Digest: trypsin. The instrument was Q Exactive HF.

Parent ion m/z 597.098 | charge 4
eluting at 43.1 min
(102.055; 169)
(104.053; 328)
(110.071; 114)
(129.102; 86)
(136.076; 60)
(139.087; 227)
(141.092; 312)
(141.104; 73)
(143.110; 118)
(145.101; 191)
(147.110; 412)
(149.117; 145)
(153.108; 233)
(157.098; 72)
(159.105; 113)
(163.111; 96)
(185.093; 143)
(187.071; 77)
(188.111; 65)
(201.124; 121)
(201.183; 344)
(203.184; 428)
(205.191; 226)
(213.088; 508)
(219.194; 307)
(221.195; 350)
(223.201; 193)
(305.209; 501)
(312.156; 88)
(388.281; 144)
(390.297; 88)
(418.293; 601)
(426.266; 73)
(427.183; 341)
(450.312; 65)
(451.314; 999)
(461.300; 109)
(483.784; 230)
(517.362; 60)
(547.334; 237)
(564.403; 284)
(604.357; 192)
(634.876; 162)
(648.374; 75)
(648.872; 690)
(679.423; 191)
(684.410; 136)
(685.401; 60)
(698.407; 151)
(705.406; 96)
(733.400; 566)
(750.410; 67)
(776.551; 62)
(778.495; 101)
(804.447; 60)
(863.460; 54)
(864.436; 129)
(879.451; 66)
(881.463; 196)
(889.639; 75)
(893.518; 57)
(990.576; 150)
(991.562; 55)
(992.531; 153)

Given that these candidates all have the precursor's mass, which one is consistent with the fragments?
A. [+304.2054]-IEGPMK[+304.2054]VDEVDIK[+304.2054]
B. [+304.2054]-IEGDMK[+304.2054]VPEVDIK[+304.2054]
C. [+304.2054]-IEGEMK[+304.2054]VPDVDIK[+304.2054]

Answer: C ([+304.2054]-IEGEMK[+304.2054]VPDVDIK[+304.2054]). Count of matched b and y ions: 8 for A, 8 for B and 14 for C.

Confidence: confident
Assignments: 102.055 imm E, 104.053 imm M, 305.209 cleaved tag, 312.156 int(VPD), 390.297 a1+, 418.293 b1+, 427.183 int(PDVD), 451.314 y1+, 547.334 b2+, 564.403 y2+, 604.357 b3+, 648.872 b6++, 679.423 y3+, 698.407 b7++, 705.406 a4+, 733.400 b4+, 750.410 int(GEMK[+304.2054]), 778.495 y4+, 804.447 b9++, 864.436 b5+, 893.518 y5+, 990.576 y6+